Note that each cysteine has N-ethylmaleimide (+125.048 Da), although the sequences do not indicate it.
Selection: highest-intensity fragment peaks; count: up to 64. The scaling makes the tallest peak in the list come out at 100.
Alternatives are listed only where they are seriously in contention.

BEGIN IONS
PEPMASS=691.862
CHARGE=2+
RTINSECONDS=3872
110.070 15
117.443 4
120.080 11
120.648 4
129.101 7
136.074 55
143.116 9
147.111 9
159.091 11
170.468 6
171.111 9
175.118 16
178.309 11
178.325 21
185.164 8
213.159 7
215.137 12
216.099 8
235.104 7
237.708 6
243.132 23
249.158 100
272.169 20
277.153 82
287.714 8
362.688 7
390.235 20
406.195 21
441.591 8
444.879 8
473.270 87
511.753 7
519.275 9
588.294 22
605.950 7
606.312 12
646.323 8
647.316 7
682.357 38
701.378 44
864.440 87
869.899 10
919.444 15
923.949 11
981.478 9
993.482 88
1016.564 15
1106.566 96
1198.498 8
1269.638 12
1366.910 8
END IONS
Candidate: LYLEYIDPQTK
Match confidence: 99%
Formula: C65H99N13O20
Intensity explained: 68%
Cleavages seen: 8 of 10
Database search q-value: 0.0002
Measured neutral mass: 1381.709 Da
Residues the ladder does not order: P8-T10
Identified fragments: 249.158 (a2), 1106.566 (y9), 993.482 (y8), 864.440 (y7), 473.270 (y4), 277.153 (b2), 136.074 (immonium Y), 701.378 (y6), 243.132 (LE internal), 588.294 (y5), 406.195 (YLE internal), 390.235 (b3), 1269.638 (y10), 215.137 (LE-CO internal), 147.111 (y1), 519.275 (b4), 129.101 (y1-H2O)

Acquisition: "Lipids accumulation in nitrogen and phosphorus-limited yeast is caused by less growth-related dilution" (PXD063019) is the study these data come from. Species listed for the study: Yarrowia lipolytica and Rhodotorula toruloides. Sample conditions: strain: IFO0880; material: cells; method: label-free data-dependent acquisition, Orbitrap Fusion Lumos. Digestion protease: trypsin. Fragment ions were generated by HCD.